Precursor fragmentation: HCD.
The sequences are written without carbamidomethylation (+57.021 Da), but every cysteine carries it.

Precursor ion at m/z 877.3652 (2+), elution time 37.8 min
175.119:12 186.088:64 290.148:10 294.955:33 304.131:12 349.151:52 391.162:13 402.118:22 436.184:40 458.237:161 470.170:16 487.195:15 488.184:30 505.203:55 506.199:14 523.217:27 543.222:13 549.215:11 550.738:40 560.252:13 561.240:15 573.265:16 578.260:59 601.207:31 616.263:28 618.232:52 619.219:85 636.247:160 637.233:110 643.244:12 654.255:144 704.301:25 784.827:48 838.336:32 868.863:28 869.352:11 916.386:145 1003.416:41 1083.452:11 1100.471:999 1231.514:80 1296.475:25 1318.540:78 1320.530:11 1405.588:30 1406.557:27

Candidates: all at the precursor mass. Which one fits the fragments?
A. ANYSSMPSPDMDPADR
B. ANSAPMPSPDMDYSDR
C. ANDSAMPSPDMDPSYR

(A)

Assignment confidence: 0.99
Ions assigned: 175.119 = y1 | 186.088 = b2 | 290.148 = y2 | 349.151 = b3 | 436.184 = b4 | 458.237 = y4 | 505.203 = b5-H2O | 523.217 = b5 | 550.738 = y10(2+) | 573.265 = y5 | 616.263 = y11(2+) | 636.247 = b6-H2O | 637.233 = b6-NH3 | 643.244 = int(PSPDMD) | 654.255 = b6 | 704.301 = y6 | 784.827 = y14(2+) | 838.336 = b8 | 916.386 = y8 | 1003.416 = y9 | 1083.452 = y10-NH3 | 1100.471 = y10 | 1231.514 = y11 | 1296.475 = b12 | 1318.540 = y12 | 1405.588 = y13